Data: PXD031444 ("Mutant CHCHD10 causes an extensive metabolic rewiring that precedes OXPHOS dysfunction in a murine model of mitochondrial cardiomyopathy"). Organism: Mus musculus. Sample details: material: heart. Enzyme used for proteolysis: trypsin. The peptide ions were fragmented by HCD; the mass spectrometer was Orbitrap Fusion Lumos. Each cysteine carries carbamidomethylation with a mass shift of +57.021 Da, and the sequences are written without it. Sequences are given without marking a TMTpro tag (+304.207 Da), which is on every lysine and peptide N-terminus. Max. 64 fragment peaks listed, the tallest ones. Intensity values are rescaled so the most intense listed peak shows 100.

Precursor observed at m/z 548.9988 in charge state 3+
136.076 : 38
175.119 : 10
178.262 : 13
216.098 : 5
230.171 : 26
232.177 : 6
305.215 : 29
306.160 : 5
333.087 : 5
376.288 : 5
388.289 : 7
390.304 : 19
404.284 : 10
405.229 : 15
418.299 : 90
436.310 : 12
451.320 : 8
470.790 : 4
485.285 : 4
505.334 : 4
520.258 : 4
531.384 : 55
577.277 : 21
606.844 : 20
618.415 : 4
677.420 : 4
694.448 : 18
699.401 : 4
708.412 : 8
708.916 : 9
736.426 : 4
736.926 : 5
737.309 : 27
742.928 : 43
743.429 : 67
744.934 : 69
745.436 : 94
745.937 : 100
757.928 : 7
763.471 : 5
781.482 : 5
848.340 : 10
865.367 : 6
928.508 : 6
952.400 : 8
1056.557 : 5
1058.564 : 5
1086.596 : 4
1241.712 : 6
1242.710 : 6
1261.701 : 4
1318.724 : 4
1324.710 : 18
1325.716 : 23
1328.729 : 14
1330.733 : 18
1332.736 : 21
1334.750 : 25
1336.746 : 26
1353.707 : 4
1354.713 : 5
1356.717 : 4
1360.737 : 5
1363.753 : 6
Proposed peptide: VTLVSAAPEK + a sodium ion in place of a proton (+21.982 Da) (site open) (prob. 0.35)
Measured neutral mass: 1643.975 Da
Peak labels: intact tag = 305.22, a1 = 376.29, b1 = 404.28, y1 = 451.32, b2 = 505.33, b3 = 618.42, y3 = 699.40, y6 = 928.51, y9 = 1241.71, y9 isotope = 1242.71